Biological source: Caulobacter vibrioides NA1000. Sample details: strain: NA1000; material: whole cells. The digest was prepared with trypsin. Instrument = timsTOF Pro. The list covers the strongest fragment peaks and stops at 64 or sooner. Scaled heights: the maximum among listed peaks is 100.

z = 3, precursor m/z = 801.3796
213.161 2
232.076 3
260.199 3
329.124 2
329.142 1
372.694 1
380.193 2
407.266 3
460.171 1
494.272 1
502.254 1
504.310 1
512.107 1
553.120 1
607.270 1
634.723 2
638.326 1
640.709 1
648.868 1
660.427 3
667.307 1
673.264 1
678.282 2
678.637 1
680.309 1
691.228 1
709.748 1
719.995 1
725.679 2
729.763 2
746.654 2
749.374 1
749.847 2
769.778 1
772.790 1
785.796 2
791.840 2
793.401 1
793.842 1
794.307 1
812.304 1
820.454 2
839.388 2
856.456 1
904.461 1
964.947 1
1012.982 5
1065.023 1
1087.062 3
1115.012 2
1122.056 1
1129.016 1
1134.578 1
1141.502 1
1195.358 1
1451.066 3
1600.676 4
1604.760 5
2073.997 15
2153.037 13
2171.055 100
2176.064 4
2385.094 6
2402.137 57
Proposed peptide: C[+57.0215]APPGNKPETSEENAC[+57.0215]RPFLK [highly likely]
Mods: carbamidomethylation on C1 and carbamidomethylation on C16 | Calculated monoisotopic mass: 2401.1155 Da | Bond coverage: 9 of 20 | Protein match: Type-5 uracil-DNA glycosylase (CCNA_01618, A0A0H3C7W0) | Protein positions: 120-140 | Taxon: Caulobacter vibrioides | Stretches of unproven order: C1-A2, P4-K7, P8-E12, E13-A15, L20-K21
Peak annotations:
mz,ion
2171.055,y19+
2402.137,prec+
2073.997,y18+
2153.037,y19-H2O+
660.427,y5+
232.076,b2+
407.266,y3+
260.199,y2+
791.840,b15++
839.388,y14++
820.454,y6+
329.124,b3+
494.272,PPGNK internal
504.310,y4+
667.307,y11-NH3++
1134.578,y9+
460.171,SEEN internal
673.264,PETSEE internal